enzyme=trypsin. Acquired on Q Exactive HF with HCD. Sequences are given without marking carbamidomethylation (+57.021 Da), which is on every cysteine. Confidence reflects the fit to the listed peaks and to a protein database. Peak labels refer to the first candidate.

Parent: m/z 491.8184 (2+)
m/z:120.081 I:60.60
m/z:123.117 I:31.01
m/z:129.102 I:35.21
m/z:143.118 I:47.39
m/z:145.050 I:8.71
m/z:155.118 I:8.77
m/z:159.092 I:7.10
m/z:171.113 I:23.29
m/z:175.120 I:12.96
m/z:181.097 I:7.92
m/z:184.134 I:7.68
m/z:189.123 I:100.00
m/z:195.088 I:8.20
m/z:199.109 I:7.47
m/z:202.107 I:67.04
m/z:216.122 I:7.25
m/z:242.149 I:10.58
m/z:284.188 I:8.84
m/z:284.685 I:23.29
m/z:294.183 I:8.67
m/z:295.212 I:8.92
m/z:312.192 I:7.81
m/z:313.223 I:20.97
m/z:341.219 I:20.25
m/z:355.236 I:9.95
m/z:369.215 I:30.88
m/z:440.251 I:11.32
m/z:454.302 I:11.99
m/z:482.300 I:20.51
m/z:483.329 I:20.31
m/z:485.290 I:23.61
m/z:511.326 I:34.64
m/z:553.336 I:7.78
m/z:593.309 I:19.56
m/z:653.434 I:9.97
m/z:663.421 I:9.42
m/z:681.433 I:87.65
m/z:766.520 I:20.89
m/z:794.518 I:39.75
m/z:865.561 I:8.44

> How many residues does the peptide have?
Residues: 10.

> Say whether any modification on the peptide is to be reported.
No, there is none to report.

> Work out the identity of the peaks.
189.123: y2, 313.223: b3, 511.326: b5, 681.433: b7, 341.219: b7 2+, 794.518: b8, 865.561: b9, 171.113: y2-H2O, 295.212: b3-H2O, 663.421: b7-H2O, 483.329: a5, 653.434: a7, 766.520: a8, 242.149: int. GIA, 294.183: int. PTI-H2O, 312.192: int. PTI, 355.236: int. IGIA, 369.215: int. PTIG, 482.300: int. PTIGI, 553.336: int. PTIGIA

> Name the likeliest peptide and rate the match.
KLAPTIGIAV
Assignment confidence: high, 99%
Other contenders: -